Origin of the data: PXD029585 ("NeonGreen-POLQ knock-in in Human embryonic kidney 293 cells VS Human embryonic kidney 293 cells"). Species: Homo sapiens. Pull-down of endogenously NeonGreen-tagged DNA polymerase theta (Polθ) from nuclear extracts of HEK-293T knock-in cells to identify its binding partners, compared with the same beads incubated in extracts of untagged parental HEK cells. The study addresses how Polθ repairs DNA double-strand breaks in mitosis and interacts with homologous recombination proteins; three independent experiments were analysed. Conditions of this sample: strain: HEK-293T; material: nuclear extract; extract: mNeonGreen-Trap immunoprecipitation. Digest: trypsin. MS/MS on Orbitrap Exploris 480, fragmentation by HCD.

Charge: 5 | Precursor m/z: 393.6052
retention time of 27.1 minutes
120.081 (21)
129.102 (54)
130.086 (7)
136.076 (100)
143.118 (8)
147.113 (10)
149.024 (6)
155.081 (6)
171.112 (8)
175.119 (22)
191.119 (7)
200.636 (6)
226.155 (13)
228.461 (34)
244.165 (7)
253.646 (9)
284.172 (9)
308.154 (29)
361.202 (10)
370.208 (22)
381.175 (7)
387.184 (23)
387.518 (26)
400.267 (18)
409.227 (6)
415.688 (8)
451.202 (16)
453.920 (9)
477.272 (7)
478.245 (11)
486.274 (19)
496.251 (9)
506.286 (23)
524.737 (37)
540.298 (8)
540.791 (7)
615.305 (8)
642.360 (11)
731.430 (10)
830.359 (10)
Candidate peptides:
- VNKPM[+15.9949]ELYYAPTKEHK - 90%
PTMs: oxidation on M5
Chemical formula: C89H138N22O26S
Calculated mass: 1962.9873 Da
Precursor error: +1.2 ppm
Share of listed intensity explained: 35%
Bond coverage: 5 of 15
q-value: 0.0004
Taxon: Homo sapiens
Assigned peaks:
120.081 (21) = none
129.102 (54) = y(1)-18
130.086 (7) = y(1)-17
136.076 (100) = imm. Y
143.118 (8) = none
147.113 (10) = y(1)
149.024 (6) = none
155.081 (6) = none
171.112 (8) = none
175.119 (22) = none
191.119 (7) = none
200.636 (6) = none
226.155 (13) = none
228.461 (34) = none
244.165 (7) = none
253.646 (9) = none
284.172 (9) = y(2)
308.154 (29) = none
361.202 (10) = y(6)-18^2
370.208 (22) = y(6)^2
381.175 (7) = none
387.184 (23) = none
387.518 (26) = none
400.267 (18) = none
409.227 (6) = none
415.688 (8) = none
451.202 (16) = none
453.920 (9) = none
477.272 (7) = none
478.245 (11) = none
486.274 (19) = none
496.251 (9) = b(8)^2
506.286 (23) = none
524.737 (37) = none
540.298 (8) = none
540.791 (7) = none
615.305 (8) = none
642.360 (11) = y(5)
731.430 (10) = none
830.359 (10) = none